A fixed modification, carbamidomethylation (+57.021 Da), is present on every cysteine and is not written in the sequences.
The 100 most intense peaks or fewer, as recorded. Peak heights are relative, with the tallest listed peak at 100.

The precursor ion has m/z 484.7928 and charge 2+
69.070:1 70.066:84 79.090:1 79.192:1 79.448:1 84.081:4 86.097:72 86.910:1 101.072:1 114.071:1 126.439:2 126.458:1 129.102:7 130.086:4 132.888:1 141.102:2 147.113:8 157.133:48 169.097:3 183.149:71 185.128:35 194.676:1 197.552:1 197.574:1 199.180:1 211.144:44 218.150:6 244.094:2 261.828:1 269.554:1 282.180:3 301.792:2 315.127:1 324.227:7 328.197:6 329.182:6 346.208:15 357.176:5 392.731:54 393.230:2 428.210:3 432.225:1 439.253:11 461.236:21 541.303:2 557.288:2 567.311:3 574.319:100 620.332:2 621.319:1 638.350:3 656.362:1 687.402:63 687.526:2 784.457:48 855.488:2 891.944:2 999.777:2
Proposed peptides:
- IAPLLDQAK, 99%
Calculated mass: 967.5702 Da
Error: +0.8 ppm
Backbone bonds with an ion: 8 of 8
Protein match: Enoyl reductase (ER) domain-containing protein (SMACR_06438, A0A8S8ZKD0)
Protein positions: 190-198
Taxon: Sordaria macrospora
Precursor neutral mass: 967.571 Da
Fragment assignments: 70.07 P immonium, 84.08 K-NH3 immonium, 86.10 L/I immonium, 101.07 Q immonium, 129.10 y1-H2O, 130.09 y1-NH3, 141.10 AP-CO internal, 147.11 y1, 157.13 a2, 169.10 AP internal, 183.15 PL-CO internal, 185.13 b2, 211.14 PL internal, 218.15 y2, 244.09 DQ internal, 282.18 b3, 324.23 PLL internal, 328.20 y3-H2O, 329.18 y3-NH3, 346.21 y3, 357.18 LDQ internal, 392.73 y7 2+, 393.23 y7 2+ 13C, 428.21 LDQA internal, 439.25 PLLD internal, 461.24 y4, 557.29 y5-NH3, 567.31 PLLDQ internal, 574.32 y5, 638.35 PLLDQA internal, 687.40 y6, 784.46 y7, 855.49 y8

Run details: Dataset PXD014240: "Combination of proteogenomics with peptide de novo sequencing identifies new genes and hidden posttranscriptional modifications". Source species: Sordaria macrospora. Sample details: strain: R19027 (wild type); genotype: wild type; genome: PRJNA391581; material: mycelium; time: 7 days; medium: BMM liquid medium; method: trypsin digestion, pH 8. Proteolysis was carried out with trypsin.